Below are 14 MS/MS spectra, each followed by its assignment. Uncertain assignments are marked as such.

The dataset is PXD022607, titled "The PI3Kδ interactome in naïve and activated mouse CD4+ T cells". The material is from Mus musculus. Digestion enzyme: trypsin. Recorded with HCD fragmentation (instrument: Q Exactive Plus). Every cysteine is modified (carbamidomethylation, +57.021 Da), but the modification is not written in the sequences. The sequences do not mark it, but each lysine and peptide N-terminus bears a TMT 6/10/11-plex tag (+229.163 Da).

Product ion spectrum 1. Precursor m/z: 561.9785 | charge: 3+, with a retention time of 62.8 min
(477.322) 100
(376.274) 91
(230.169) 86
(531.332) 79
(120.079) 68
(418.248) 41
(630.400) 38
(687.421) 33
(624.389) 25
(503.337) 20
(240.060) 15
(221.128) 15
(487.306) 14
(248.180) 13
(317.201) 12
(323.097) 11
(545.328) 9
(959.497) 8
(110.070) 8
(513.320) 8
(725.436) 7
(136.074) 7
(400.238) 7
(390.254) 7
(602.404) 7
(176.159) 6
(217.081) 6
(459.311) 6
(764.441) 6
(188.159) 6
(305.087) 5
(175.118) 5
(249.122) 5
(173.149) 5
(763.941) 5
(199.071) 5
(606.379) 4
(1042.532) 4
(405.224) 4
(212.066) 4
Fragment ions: no ion series assigned
Peptide: unassigned

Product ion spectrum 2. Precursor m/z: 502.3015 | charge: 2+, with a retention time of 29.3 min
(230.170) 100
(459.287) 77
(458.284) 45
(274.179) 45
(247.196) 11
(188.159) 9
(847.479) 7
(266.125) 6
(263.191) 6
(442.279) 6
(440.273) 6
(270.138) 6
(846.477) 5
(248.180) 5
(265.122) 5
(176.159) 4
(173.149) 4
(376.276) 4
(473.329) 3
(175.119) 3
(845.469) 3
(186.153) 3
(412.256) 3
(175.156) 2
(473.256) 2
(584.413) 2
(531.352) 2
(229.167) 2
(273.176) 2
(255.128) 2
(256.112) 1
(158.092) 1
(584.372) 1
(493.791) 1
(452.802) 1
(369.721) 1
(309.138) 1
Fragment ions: no ion series assigned
Peptide: unidentified

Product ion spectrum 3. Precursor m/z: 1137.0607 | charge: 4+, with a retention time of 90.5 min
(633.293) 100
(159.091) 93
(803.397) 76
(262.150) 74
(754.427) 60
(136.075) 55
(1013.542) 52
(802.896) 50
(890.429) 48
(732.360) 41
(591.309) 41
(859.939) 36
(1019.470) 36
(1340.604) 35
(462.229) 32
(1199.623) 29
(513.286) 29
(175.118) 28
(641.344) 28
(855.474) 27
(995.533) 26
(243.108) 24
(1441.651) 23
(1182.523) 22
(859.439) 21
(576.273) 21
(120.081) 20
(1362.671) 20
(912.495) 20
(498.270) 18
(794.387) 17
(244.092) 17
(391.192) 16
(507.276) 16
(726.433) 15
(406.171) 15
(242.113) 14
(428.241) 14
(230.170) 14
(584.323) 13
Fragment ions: no ion series assigned
Peptide: unknown

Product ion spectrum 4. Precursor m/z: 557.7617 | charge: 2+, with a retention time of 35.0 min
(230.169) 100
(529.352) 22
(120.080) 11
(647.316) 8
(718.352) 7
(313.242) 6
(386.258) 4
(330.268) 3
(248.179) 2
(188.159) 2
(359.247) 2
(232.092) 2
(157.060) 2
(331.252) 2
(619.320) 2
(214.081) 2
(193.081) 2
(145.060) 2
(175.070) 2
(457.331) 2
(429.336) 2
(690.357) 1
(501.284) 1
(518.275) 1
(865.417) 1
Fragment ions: no ion series assigned
Peptide: not identified

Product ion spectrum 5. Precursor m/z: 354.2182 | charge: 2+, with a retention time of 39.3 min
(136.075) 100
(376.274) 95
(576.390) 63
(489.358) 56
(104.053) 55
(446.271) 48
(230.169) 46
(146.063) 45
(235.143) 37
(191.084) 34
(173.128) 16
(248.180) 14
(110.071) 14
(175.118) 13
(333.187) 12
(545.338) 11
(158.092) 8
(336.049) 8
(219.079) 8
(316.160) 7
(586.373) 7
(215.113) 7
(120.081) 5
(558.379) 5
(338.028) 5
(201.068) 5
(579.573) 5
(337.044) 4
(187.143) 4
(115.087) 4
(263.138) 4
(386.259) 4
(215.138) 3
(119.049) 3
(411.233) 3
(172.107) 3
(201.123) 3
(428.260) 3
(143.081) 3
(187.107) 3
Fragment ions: no ion series assigned
Peptide: not identified

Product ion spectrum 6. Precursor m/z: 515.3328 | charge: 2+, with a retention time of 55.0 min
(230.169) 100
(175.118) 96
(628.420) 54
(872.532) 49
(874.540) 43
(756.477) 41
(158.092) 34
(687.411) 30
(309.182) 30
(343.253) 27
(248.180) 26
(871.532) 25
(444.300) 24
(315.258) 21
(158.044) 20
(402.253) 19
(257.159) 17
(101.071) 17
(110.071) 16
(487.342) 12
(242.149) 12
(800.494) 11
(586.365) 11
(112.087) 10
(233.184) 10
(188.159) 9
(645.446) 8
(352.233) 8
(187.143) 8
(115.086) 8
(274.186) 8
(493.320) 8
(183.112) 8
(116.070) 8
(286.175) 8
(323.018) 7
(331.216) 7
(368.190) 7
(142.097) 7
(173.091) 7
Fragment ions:
- 101.071: Q immonium
- 112.087: R-NH3 immonium
- 158.092: y1-NH3
- 173.091: int(TA)
- 175.118: y1
- 230.169: intact tag
- 242.149: int(LQ)
- 257.159: y2-NH3
- 274.186: y2
- 286.175: int(TAL)
- 315.258: a1
- 343.253: b1
- 444.300: b2
- 487.342: a3
- 586.365: y5
- 628.420: b4
- 687.411: y6
- 756.477: b5
Peptide: LTALQVR
Est. probability: 0.60

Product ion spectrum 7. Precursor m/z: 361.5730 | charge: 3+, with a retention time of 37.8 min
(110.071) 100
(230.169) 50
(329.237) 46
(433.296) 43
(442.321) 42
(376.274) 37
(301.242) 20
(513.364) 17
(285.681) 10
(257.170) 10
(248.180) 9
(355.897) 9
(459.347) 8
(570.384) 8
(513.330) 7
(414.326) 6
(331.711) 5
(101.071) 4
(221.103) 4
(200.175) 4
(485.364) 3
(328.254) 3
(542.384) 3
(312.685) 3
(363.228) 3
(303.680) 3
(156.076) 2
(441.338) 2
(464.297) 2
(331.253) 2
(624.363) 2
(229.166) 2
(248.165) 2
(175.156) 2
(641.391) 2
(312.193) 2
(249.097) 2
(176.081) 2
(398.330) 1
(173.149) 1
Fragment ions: no ion series assigned
Peptide: unknown

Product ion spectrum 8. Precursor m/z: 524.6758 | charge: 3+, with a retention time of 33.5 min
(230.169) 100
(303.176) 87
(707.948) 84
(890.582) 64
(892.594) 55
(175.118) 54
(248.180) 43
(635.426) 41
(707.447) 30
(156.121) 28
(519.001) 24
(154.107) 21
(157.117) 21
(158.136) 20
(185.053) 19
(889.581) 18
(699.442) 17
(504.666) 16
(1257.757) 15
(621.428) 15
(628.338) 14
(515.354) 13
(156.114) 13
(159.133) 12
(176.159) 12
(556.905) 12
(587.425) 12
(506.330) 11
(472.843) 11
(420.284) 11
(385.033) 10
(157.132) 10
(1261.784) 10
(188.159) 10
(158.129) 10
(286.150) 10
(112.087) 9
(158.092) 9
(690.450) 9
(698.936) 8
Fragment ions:
- 112.087: R-NH3 immonium
- 158.092: y1-NH3
- 175.118: y1
- 230.169: intact tag
- 286.150: y2-NH3
- 303.176: y2
- 472.843: b2++
- 519.001: parent-NH3+++
- 587.425: b1
- 628.338: y5
- 635.426: b5++
- 690.450: b6-H2O++
Peptide: KKPVEQR
Est. probability: 0.70

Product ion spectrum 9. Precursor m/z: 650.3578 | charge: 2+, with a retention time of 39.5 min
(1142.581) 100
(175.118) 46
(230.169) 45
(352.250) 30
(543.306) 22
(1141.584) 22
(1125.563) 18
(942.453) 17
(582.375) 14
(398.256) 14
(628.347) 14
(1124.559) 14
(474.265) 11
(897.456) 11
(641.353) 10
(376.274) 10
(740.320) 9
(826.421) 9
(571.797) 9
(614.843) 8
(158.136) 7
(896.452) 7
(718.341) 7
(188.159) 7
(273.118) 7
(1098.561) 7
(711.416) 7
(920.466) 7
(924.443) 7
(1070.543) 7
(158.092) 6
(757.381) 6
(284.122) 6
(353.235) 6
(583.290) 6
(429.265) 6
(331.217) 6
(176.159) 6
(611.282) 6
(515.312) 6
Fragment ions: no ion series assigned
Peptide: unidentified

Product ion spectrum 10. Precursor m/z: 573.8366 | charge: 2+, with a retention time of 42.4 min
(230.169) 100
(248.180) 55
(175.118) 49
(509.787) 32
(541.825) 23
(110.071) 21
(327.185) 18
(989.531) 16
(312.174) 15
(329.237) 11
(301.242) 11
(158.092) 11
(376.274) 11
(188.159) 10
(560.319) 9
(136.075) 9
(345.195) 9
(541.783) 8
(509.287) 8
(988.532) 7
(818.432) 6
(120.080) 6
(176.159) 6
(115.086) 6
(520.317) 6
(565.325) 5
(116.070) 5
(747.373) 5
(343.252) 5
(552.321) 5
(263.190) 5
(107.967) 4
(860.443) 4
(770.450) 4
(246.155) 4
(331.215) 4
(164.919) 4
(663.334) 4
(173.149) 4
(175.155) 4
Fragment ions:
- 158.092: y1-NH3
- 175.118: y1
- 230.169: intact tag
- 301.242: a1
- 329.237: b1
- 560.319: b4
- 565.325: parent-NH3++
- 770.450: b6
- 818.432: y8
Peptide: VGSSPITTR
Est. probability: 0.65

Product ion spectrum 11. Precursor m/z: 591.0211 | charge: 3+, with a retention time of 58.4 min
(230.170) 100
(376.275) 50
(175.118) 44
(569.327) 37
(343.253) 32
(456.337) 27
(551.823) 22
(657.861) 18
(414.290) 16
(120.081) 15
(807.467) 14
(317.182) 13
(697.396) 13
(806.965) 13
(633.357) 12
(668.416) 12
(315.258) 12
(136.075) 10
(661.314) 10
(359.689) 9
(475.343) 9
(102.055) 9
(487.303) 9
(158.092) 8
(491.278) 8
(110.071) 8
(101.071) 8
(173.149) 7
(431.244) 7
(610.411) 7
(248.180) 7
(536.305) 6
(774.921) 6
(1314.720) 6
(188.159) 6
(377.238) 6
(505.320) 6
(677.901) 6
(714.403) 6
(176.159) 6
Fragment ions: no ion series assigned
Peptide: unknown

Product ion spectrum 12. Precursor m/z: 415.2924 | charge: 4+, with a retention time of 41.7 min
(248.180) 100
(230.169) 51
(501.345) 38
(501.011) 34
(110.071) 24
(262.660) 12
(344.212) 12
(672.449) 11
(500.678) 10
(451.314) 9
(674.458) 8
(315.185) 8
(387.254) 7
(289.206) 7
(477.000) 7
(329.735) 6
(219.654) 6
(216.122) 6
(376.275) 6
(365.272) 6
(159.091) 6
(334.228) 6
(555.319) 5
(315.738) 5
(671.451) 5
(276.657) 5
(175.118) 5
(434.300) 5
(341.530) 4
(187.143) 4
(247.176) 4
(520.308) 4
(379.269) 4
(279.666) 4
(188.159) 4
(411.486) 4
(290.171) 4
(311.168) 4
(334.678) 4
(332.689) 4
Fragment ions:
- 230.169: intact tag
- 329.735: b2++
- 376.275: y1
- 379.269: b3++
- 451.314: y4++
Peptide: AKVPAKK
Est. probability: 0.25

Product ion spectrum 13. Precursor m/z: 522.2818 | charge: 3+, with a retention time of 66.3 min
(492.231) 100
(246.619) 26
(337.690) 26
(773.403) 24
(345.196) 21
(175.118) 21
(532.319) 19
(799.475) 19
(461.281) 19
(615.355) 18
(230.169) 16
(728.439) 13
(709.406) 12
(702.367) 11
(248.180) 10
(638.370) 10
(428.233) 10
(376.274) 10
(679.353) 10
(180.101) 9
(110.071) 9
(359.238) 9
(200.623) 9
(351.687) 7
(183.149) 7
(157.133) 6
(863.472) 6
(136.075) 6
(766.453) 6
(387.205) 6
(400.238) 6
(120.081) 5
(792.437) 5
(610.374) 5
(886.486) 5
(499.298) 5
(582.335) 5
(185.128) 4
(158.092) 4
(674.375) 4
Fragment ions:
- 110.071: H immonium
- 136.075: Y immonium
- 158.092: y1-NH3
- 175.118: y1
- 351.687: b4++
- 387.205: b5++
- 674.375: a4
- 702.367: b4
- 773.403: b5
Peptide: ATYHAHMVIHR
Est. probability: 0.30

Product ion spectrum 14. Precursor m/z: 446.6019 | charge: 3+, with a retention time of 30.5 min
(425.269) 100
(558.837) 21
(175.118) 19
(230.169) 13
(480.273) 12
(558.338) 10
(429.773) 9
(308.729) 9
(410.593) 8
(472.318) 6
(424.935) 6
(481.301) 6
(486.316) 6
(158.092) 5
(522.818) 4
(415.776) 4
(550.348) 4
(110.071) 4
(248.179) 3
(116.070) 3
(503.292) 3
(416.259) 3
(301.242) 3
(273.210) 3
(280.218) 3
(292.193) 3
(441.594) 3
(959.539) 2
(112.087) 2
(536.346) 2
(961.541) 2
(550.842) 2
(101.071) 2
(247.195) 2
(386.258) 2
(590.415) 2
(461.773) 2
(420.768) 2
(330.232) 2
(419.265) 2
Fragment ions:
- 101.071: Q immonium
- 112.087: R-NH3 immonium
- 158.092: y1-NH3
- 175.118: y1
- 230.169: intact tag
- 416.259: y3
- 425.269: parent-CH4SO+++
- 461.773: b4++
- 481.301: y6++
- 503.292: y4
Peptide: M(ox)KTSIQR
Est. probability: 0.75